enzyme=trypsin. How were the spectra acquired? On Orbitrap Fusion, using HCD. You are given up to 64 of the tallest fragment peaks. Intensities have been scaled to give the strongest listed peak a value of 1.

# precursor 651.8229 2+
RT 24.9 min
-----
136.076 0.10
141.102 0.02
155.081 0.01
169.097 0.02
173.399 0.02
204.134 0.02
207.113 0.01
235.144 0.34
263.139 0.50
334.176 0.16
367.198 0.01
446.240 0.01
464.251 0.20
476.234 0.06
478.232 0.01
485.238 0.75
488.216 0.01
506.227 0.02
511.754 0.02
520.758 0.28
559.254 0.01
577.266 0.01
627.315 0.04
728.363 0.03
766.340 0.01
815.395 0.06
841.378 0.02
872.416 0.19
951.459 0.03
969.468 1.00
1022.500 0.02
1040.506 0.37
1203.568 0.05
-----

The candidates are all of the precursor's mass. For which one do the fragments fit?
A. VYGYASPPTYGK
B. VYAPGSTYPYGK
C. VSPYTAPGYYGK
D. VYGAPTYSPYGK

Answer: B
b and y ions matched to peaks: 6 for A, 14 for B, 3 for C and 8 for D.

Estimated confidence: 99%
Assigned peaks:
  204.13 y2
  367.20 y3
  464.25 y4
  627.32 y5
  728.36 y6
  815.40 y7
  872.42 y8
  969.47 y9
  485.24 y9 2+
  1040.51 y10
  520.76 y10 2+
  1203.57 y11
  263.14 b2
  334.18 b3
  446.24 y4-H2O
  951.46 y9-H2O
  476.23 y9-H2O 2+
  1022.50 y10-H2O
  511.75 y10-H2O 2+
  235.14 a2
  141.10 int AP-CO
  155.08 int PG
  169.10 int AP
  506.23 int PGSTY
  136.08 Imm-Y